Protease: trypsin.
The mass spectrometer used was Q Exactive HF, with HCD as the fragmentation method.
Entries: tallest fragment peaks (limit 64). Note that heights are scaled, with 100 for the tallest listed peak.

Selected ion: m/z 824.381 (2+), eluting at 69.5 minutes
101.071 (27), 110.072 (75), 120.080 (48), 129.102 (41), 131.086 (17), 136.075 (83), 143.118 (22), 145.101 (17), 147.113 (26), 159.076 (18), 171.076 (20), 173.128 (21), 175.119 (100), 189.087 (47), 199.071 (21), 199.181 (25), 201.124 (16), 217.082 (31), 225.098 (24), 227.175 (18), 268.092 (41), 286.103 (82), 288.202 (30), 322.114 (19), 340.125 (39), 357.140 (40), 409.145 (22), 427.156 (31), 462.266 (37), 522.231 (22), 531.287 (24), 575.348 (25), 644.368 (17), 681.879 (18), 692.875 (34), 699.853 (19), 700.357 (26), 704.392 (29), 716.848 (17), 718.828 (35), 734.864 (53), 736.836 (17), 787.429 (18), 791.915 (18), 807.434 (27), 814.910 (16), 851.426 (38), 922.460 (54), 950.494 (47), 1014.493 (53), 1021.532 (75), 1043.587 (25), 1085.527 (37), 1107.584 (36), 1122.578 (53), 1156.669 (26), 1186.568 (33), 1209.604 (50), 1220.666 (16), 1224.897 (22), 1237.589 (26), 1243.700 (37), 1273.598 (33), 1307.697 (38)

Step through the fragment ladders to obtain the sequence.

The precursor ion (m/z 824.381, charge 2+) has a neutral mass of 1646.747 Da.

y series read C-terminus first; origin at water plus a proton (19.018):
y1 175.119: +156.101 = R
y2 288.202: +113.083 = L/I
y4 462.266: +174.064 = possibly A + C, or S + S
y5 575.348: +113.082 = L/I
y6 704.392: +129.044 = E
y7 851.426: +147.034 = M(+15.99)
y8 1014.493: +163.067 = Y
y9 1085.527: +71.034 = A
y10 1186.568: +101.041 = T
y11 1273.598: +87.030 = S
Remaining mass between the last y ion and MH+: 374.16 = an unread stretch

Putting the steps together: (374.16 Da)STAYM(ox)EL(174.064 Da)LR. This is not a full sequence. Any L could be I.

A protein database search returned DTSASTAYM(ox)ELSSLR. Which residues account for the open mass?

DTSA accounts for the 374.16 gap (calc. 374.144).
SS accounts for the 174.064 gap (calc. 174.064).
Calculated mass 1646.746 Da; observed 1646.747 Da.

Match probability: 99%
What each peak is: {"immonium Y": 136.08, "y1": 175.12, "a2": 189.09, "b2-H2O": 199.07, "b2": 217.08, "b3-H2O": 286.10, "y2": 288.20, "b4-H2O": 357.14, "y4": 462.27, "y5": 575.35, "y6": 704.39, "y7-CH4SO": 787.43, "y7": 851.43, "y8-CH4SO": 950.49, "y8": 1014.49, "y9-CH4SO": 1021.53, "y9": 1085.53, "y10-CH4SO": 1122.58, "y10": 1186.57, "y11-CH4SO": 1209.60, "y11": 1273.60}